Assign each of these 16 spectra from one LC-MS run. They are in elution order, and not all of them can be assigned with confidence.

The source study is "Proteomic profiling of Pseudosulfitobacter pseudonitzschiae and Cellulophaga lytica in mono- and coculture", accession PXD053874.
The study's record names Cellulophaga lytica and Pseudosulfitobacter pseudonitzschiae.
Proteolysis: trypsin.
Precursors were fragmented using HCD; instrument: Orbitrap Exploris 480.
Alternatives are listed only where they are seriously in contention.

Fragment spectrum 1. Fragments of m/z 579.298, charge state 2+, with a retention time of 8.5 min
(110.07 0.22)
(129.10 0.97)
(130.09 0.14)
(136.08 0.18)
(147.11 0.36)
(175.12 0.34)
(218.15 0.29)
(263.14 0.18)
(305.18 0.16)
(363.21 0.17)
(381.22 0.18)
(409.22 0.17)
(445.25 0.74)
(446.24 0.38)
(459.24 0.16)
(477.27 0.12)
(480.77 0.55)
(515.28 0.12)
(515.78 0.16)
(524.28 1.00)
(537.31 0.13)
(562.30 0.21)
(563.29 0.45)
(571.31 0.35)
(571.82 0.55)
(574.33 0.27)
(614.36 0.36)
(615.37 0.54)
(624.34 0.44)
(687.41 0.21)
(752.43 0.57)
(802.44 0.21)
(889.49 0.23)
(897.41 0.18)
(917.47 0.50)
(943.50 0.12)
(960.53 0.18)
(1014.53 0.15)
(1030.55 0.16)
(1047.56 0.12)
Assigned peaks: no assignments
Peptide: no confident match
Neutral mass: 1156.581 Da

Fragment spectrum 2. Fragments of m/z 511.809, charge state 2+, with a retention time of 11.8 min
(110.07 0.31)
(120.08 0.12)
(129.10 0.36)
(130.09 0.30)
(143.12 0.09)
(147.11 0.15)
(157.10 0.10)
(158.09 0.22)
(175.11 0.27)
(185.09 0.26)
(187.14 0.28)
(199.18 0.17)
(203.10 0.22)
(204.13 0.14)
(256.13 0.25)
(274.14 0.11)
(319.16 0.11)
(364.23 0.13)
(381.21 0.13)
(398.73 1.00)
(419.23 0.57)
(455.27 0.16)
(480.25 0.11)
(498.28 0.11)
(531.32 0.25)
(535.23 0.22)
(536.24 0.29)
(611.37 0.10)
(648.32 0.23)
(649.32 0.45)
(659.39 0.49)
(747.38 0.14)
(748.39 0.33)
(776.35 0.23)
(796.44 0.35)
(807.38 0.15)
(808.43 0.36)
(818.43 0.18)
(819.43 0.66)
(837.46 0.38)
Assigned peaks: 531.32 y5; 659.39 y6; 796.44 y7; 398.73 y7 2+; 455.27 y8 2+; 364.23 b3; 158.09 y1-NH3; 199.18 a2; 110.07 immonium H
Peptide: LIHQSGIVR
Probability correct: 75%
Not ruled out: anything else, 25%
Neutral mass: 1021.603 Da
Likely also present: TTAVLSEDGK (2+, m/z 510.76): 147.11 y1; 203.10 b2; 204.13 y2; 274.14 b3; 319.16 y3; 535.23 y5; 648.32 y6; 747.38 y7; 818.43 y8

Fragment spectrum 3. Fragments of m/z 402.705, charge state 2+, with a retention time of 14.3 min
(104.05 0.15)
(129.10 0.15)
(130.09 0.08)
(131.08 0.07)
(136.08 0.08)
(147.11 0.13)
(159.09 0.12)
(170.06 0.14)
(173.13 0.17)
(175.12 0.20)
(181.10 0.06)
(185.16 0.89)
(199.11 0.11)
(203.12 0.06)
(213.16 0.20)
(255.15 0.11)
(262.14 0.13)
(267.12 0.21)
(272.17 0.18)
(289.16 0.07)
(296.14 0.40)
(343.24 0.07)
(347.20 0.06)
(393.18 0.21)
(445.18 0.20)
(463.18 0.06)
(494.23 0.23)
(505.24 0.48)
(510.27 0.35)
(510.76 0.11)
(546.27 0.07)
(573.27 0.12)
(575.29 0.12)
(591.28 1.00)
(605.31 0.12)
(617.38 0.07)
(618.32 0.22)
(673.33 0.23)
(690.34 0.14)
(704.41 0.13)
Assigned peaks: no assignments
Peptide: none found
Neutral mass: 803.395 Da

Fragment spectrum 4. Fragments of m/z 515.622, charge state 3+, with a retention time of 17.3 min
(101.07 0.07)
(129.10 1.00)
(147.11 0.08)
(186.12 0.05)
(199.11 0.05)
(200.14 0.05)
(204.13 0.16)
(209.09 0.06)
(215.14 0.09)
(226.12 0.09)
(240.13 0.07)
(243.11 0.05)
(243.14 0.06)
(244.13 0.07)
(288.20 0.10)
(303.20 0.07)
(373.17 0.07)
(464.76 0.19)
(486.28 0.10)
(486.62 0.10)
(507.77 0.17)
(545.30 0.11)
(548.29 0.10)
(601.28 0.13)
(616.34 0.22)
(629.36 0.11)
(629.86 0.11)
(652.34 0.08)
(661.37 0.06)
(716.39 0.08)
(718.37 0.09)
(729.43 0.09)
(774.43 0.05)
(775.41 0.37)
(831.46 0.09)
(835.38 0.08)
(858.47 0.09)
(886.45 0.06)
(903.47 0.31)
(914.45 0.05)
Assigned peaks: 147.11 y1; 835.38 y6; 652.34 y10 2+; 716.39 y11 2+; 129.10 y1-H2O
Peptide: IKEIILC[+71.0371]EDNRK
Probability correct: 75%
Not ruled out: anything else, 25%
Neutral mass: 1543.844 Da

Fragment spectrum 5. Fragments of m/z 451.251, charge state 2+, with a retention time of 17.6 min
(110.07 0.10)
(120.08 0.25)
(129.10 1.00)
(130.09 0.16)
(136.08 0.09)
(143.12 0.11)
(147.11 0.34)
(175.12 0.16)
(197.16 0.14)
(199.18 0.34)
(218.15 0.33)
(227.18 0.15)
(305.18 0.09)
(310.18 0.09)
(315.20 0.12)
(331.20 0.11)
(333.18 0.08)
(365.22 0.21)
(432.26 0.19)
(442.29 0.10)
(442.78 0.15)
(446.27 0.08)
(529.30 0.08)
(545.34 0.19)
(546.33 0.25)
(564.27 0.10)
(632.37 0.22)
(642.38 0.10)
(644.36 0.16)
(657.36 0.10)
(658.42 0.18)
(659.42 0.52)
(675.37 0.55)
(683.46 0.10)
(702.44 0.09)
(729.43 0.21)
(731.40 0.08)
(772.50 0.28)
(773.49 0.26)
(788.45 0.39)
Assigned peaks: 175.12 y1; 432.26 y4; 545.34 y5; 632.37 y6; 729.43 y7; 365.22 y7 2+
Peptide: GNPSLGSIR isolated at M+1
Probability correct: 90%
Chemical formula: C37H65N13O13 | Monoisotopic mass: 899.4825 Da | Neutral mass: 900.487 Da (M+1 peak) | Residues the ladder does not order: G1-N2, G6-I8

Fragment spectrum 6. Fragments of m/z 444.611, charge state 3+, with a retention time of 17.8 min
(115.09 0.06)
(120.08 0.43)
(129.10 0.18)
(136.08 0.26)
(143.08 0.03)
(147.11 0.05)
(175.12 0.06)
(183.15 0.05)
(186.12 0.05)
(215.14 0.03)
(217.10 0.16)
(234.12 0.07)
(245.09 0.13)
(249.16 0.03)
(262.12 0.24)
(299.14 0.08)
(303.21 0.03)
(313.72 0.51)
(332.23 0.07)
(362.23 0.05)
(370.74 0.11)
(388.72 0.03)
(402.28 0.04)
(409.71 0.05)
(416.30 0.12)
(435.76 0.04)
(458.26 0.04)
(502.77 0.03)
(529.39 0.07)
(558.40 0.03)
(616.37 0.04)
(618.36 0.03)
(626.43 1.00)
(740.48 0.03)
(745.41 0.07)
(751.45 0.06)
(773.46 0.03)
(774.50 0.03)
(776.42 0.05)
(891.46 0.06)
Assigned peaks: no assignments
Peptide: unassigned
Neutral mass: 1330.811 Da

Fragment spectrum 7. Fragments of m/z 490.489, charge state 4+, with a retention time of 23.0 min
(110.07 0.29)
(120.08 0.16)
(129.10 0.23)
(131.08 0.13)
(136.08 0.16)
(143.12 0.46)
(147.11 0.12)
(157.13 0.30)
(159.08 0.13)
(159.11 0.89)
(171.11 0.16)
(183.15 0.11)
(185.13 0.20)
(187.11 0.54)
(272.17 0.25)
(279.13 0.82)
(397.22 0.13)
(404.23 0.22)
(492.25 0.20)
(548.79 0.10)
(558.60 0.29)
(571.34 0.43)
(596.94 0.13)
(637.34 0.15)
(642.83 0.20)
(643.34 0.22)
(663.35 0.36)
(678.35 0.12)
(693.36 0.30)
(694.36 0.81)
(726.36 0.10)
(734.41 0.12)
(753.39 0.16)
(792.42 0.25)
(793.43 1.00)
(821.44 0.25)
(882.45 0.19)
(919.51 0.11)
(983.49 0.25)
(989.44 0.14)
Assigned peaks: no assignments
Peptide: no reliable match
Neutral mass: 1957.927 Da

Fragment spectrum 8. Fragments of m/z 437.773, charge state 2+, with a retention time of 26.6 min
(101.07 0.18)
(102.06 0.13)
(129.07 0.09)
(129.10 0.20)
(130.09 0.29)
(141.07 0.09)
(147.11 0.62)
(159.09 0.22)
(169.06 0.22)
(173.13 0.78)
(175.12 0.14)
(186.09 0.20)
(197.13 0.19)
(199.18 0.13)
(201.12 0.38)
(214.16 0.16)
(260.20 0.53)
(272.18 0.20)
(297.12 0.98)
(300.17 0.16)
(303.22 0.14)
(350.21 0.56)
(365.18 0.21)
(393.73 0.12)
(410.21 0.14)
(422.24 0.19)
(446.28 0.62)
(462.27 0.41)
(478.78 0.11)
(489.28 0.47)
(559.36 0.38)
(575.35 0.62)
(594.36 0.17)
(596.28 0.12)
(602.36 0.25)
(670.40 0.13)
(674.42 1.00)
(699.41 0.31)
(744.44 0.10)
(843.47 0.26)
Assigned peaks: 175.12 y1; 462.27 y4; 575.35 y5; 674.42 y6; 201.12 b2; 173.13 a2
Peptide: SIVLSSLR
Probability correct: 80%
Not ruled out: anything else, 20%
Neutral mass: 873.531 Da
Likely also present: QLLLGSPLGEKR (3+, m/z 437.60): 303.22 y2; 489.28 y4; 602.36 y5; 699.41 y6; 843.47 y8

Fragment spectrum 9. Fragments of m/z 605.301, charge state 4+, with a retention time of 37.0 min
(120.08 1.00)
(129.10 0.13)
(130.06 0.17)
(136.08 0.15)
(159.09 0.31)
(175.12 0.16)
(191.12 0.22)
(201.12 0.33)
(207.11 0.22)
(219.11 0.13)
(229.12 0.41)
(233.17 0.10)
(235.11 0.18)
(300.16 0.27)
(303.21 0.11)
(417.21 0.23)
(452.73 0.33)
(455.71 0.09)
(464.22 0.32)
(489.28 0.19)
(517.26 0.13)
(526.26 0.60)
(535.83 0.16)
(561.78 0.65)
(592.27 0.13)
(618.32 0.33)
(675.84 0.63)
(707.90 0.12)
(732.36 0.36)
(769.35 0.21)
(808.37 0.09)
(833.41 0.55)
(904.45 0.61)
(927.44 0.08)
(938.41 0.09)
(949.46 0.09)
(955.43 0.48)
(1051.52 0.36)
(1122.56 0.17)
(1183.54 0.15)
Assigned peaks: no assignments
Peptide: no reliable match
Neutral mass: 2417.175 Da

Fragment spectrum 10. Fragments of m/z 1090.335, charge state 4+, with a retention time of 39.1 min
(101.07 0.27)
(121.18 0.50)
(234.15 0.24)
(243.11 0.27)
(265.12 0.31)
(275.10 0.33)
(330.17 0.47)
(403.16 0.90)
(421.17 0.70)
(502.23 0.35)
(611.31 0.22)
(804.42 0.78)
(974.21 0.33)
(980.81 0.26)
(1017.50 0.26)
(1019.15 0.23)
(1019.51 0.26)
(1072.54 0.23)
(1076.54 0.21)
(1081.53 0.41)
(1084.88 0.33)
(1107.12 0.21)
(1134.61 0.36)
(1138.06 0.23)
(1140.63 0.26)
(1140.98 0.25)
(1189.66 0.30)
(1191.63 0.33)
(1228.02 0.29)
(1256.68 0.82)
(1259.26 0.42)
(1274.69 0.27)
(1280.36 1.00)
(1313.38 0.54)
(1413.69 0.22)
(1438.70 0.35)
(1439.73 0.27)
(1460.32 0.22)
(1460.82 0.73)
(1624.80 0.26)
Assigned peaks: no assignments
Peptide: unassigned
Neutral mass: 4357.311 Da

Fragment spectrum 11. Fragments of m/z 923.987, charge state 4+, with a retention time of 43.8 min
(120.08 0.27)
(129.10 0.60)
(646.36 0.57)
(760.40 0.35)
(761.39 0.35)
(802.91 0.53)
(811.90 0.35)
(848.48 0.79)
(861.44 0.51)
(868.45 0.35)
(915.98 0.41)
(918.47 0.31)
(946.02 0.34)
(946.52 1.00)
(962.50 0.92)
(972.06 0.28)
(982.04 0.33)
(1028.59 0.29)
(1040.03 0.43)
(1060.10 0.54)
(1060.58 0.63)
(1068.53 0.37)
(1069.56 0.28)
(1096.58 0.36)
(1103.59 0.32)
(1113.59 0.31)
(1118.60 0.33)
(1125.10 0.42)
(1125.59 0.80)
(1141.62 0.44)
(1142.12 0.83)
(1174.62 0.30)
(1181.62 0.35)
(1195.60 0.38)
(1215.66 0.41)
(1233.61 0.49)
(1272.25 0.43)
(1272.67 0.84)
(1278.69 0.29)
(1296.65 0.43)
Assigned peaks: no assignments
Peptide: not identified
Neutral mass: 3691.919 Da
Seems to contain ions of: MKFFIDTANLAQIKEAQELGVLDGVTTNPSLMAK (4+, m/z 924.24): 646.36 y6; 760.40 y7; 861.44 y8; 962.50 y9; 1233.61 y12

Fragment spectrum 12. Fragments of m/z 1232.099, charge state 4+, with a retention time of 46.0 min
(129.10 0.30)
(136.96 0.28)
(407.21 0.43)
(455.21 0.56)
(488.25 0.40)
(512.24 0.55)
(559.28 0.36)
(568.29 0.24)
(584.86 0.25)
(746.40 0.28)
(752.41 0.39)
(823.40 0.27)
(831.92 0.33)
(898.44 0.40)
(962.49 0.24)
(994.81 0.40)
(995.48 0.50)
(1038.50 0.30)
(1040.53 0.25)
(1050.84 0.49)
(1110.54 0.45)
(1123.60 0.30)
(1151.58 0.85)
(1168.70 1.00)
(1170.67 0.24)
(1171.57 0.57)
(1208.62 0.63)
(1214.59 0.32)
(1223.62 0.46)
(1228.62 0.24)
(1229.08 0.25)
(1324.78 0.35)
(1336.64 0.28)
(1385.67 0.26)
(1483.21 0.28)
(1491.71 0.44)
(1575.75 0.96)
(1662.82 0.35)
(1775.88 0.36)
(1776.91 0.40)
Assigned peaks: no assignments
Peptide: no peptide assigned
Neutral mass: 4924.367 Da

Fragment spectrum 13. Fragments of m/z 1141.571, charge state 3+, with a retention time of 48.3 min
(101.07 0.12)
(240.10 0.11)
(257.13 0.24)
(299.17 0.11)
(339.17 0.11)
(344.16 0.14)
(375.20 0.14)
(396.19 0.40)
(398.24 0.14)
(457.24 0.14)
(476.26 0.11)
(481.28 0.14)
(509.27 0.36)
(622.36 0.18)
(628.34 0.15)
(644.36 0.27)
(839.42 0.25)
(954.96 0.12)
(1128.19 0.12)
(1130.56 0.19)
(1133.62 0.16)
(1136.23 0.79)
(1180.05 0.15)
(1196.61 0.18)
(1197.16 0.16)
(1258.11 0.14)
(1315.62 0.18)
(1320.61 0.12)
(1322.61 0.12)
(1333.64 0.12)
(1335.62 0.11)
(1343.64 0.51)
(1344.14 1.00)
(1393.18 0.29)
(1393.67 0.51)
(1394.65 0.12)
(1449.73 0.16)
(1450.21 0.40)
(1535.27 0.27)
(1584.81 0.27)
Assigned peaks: 839.42 y6; 257.13 b2; 1196.61 y9-H2O; 1333.64 y10-H2O; 240.10 b2-NH3; 339.17 b3-NH3; 396.19 b4-NH3; 509.27 b5-NH3; 622.36 b6-NH3; 101.07 a1; 398.24 internal QVGL
Peptide: QQVGLLVGNGVTYADAGEIWHLFDQRYNMK
Probability correct: 60%
Not ruled out: anything else, 40%
Neutral mass: 3421.691 Da
Likely also present: TNQIIEFLAQADDANFIGNGK (2+, m/z 1140.07): 344.16 b3; 375.20 y4; 457.24 b4; 1320.61 y13

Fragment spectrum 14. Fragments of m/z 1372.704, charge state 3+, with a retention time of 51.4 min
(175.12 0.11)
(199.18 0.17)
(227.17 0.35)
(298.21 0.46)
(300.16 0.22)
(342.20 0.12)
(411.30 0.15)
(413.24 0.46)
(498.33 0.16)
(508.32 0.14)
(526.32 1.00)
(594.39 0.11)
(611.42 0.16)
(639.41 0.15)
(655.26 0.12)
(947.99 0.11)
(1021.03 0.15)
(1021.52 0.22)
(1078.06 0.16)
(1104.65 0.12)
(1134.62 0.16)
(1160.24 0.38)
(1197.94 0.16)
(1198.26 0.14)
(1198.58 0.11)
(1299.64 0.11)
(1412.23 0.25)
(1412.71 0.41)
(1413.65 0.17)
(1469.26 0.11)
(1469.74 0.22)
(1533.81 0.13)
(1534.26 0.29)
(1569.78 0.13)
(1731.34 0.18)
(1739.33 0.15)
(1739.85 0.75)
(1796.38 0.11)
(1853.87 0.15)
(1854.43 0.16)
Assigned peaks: no assignments
Peptide: no confident match
Neutral mass: 4115.090 Da

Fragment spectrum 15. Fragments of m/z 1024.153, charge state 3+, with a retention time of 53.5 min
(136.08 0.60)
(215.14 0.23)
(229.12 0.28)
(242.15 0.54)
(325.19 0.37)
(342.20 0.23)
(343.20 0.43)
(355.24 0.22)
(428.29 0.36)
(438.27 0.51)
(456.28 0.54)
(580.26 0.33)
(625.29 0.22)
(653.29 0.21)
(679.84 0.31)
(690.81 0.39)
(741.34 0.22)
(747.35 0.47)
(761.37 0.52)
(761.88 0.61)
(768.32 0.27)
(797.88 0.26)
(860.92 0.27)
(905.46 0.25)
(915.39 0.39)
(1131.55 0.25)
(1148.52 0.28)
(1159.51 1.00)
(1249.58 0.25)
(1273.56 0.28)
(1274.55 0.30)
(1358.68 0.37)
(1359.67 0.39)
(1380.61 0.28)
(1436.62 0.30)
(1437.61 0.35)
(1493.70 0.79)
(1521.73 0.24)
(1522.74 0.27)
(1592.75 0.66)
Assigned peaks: no assignments
Peptide: not identified
Neutral mass: 3069.437 Da

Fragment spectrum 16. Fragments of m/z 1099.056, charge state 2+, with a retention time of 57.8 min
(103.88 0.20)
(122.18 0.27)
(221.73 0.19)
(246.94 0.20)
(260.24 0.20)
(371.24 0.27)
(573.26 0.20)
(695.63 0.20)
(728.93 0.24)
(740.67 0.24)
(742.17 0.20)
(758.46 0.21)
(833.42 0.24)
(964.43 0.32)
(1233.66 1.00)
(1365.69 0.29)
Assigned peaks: no assignments
Peptide: no peptide assigned
Neutral mass: 2196.097 Da